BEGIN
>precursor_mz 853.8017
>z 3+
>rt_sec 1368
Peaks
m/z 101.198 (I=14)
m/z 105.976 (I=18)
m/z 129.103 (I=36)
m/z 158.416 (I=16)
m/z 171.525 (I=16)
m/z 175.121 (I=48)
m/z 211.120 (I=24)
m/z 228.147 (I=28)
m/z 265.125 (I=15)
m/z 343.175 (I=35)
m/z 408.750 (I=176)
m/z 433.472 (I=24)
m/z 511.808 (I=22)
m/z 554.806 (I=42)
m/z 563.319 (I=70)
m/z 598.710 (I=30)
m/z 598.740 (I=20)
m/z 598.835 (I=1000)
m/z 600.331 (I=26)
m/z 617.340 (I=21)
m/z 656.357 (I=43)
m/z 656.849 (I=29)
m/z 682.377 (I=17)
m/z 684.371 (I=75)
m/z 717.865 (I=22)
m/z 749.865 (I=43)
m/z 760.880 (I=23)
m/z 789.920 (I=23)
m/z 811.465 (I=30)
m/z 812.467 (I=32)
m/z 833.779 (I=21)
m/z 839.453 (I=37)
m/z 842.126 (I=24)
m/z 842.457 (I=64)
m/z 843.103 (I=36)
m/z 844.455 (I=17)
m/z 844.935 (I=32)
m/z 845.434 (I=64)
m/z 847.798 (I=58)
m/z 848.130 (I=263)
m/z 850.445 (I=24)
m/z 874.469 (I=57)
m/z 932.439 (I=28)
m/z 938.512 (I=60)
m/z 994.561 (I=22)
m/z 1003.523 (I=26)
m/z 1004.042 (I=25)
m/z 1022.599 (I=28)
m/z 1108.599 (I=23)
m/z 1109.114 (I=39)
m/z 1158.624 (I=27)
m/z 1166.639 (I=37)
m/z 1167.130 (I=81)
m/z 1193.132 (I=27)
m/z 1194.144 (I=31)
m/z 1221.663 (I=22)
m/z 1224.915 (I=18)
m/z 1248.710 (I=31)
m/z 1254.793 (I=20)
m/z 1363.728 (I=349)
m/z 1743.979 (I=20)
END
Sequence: ARDLVEKPLPEDAPPDRLAIMGR [probable, 90%]
Chemical formula: C111H187N33O34S
Monoisotopic mass: 2558.3639 Da
Protein match: UTP--glucose-1-phosphate uridylyltransferase (DEACI_0267, A0A8S0WVJ6)
Residues: 185-207
Protein's organism: Acididesulfobacillus acetoxydans
Neutral mass: 2558.383 Da
Order not fixed by the main ion series: A1-R2, L4-E6, P8-L9, P10-E11, P14-D16, R17-G22
Explained peaks: 175.121 -> y1; 408.750 -> y7++; 563.319 -> y10++; 598.835 -> y11++; 656.357 -> y12++; 874.469 -> y16++; 938.512 -> y17++; 1109.114 -> y20++; 1166.639 -> y21++; 228.147 -> b2; 343.175 -> b3; 684.371 -> b6; 812.467 -> b7; 1022.599 -> b9; 511.808 -> b9++; 1248.710 -> b11; 1363.728 -> b12; 682.377 -> b12++; 1193.132 -> b22++; 1108.599 -> y10-NH3; 554.806 -> y10-NH3++; 760.880 -> y14-NH3++; 211.120 -> b2-NH3; 847.798 -> precursor-H2O+++; 848.130 -> precursor-NH3+++

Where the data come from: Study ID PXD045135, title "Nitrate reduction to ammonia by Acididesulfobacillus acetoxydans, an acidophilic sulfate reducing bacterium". This sample is of Acididesulfobacillus acetoxydans origin. Experimental condition: strain: DSM 29876; material: cells; medium: anoxic basal medium with glycerol and yeast extract; time: mid-exponential phase; treatment: sulfate as electron acceptor (20 mM sulfate). Proteolytic enzyme: trypsin. Spectra from Orbitrap Exploris 480, fragmentation method HCD.